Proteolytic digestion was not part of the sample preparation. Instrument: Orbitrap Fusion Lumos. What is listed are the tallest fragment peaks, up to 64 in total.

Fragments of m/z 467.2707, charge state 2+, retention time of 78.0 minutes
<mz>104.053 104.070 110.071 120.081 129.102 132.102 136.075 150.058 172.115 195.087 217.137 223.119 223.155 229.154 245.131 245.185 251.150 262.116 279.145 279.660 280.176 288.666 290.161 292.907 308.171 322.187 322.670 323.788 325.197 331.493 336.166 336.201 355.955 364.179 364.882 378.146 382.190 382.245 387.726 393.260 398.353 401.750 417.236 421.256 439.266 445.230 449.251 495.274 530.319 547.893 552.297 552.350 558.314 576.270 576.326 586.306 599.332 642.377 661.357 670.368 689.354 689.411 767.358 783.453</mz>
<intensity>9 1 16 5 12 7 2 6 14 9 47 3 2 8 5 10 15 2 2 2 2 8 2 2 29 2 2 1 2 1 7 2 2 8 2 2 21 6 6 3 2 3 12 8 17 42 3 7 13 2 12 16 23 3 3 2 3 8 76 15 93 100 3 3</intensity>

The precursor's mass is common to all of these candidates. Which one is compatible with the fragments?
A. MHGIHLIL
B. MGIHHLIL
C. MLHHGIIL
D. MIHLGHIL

Select D (MIHLGHIL).

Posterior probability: 0.99
Peak assignments: immonium M at 104.053 | immonium H at 110.071 | y1 at 132.102 | internal-GH at 195.087 | a2 at 217.137 | internal-IH-CO at 223.155 | b2 at 245.131 | y2 at 245.185 | internal-IH at 251.150 | internal-HLG at 308.171 | b3-H2O at 364.179 | b3 at 382.190 | y3 at 382.245 | y7++ at 401.750 | y4-H2O at 421.256 | y4 at 439.266 | internal-HLGH at 445.230 | b4 at 495.274 | b5 at 552.297 | y5 at 552.350 | a6 at 661.357 | b6 at 689.354 | y6 at 689.411